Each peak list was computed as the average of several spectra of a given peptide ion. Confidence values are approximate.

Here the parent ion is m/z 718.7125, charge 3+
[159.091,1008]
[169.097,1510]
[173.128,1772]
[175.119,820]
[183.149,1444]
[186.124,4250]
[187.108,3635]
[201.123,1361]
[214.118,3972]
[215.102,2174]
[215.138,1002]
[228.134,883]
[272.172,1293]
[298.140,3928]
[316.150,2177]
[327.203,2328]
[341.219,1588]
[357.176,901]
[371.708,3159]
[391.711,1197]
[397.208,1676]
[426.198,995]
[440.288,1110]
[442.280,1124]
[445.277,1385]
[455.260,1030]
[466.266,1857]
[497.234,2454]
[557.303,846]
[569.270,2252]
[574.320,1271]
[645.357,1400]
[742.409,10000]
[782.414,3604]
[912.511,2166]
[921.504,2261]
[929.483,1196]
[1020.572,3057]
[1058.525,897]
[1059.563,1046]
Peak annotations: 445.277 y5+; 574.320 y6+; 645.357 y7+; 742.409 y8+; 371.708 y8++; 912.511 y10+; 215.102 b2+; 187.108 a2+; 298.140 PAE internal; 341.219 VLQ internal; 426.198 PAEGA internal; 497.234 PAEGAA internal; 569.270 PIGWD internal; 159.091 immonium W
Putative IDs:
- N[Deamidated]VLQPIGWDAFGLPAEGAAVK 85%
- NVLQ[Deamidated]PIGWDAFGLPAEGAAVK 5%
Modifications: deamidation on N1
Chemical formula: C100H152N24O29
Backbone bonds with an ion: 6 of 20
Residues whose order the peaks leave open: N1-V2, L3-F11, G12-L13, G17-K21

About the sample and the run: Sample from Escherichia coli. Peptide fragmentation: HCD.